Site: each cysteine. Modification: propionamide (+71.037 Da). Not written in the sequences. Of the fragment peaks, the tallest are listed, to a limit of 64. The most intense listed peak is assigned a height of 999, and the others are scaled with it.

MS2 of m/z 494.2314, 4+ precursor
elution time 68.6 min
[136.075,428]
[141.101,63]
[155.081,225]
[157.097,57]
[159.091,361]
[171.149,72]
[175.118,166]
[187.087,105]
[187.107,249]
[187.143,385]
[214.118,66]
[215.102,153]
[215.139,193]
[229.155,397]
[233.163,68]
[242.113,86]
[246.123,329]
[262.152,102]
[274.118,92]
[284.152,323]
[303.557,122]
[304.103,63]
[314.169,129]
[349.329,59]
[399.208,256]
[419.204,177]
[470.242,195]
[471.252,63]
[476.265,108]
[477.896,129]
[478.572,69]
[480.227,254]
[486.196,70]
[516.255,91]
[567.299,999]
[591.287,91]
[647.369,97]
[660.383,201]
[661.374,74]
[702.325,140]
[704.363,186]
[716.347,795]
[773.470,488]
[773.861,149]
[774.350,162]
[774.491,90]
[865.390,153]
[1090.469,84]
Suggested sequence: GPSWDPFRDWYPAHSR (0.99)
Chemical formula: C92H120N26O24
Mass error: -0.2 ppm
Explained intensity: 54%
Cleavages seen: 9 of 15
Source protein: Heat shock protein beta-1 (HSPB1, Q3T149)
Residues: 13-28
Neutral mass: 1972.896 Da
Fragment matches:
567.299 y5
716.347 y11++
136.075 imm. Y
159.091 imm. W
246.123 internal SW-CO
284.152 y5++
399.208 y3
155.081 b2
470.242 y4
419.204 internal FRD
175.118 y1
773.861 y12++
477.896 y11+++
262.152 y2
274.118 internal SW
516.255 internal DPFR
242.113 b3
486.196 internal PSWD
214.118 a3

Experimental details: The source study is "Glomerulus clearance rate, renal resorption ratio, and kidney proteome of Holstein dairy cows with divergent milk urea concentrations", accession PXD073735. Sample source (organism): Bos taurus. Recorded for this sample: strain: German Holstein; material: kidney cortex and medulla; medium: total mixed ration, 15% crude protein. Protein cleavage by trypsin. Instrument: Q Exactive HF.